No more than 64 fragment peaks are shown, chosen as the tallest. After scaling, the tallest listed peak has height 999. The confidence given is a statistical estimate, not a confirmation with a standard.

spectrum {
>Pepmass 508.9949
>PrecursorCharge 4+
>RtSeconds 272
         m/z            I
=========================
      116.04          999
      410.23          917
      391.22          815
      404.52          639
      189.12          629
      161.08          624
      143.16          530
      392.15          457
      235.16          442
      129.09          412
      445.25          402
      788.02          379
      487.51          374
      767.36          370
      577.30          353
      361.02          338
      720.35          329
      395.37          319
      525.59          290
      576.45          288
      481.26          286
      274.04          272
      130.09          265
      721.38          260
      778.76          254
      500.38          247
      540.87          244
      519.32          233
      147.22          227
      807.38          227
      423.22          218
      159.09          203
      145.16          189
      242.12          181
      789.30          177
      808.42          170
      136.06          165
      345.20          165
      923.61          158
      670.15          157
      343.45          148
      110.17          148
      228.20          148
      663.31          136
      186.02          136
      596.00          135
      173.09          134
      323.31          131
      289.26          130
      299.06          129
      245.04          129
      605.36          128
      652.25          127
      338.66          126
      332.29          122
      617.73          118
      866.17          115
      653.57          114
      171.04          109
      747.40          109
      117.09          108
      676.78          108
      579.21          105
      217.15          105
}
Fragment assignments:
110.17  immonium H
129.09  y1-H2O
147.22  y1
161.08  a2
171.04  b2-H2O
189.12  b2
332.29  y6 2+
391.22  y3
519.32  y4
525.59  y16 3+
540.87  y11 2+
576.45  y12 2+ or y5
663.31  y6
676.78  b15-H2O 2+
720.35  y7
807.38  y8
Putative peptide: STGDVPHTSATGDSGSGKPFK
Assignment confidence: 0.99
Not ruled out: none close
Modified residues: none; Formula: C85H133N25O33; Error: +0.4 ppm; Backbone bonds with an ion: 9 of 20; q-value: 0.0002; Order taken from the database: S1-T2, G3-V5, P6-A10, T11-D13, S16-G17, P19-F20

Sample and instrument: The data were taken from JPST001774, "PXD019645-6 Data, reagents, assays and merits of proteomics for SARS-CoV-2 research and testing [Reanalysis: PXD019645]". Digestion was done with trypsin. The mass spectrometer was Orbitrap Fusion Lumos. Fragment masses are of low resolution, good to about 0.5 m/z.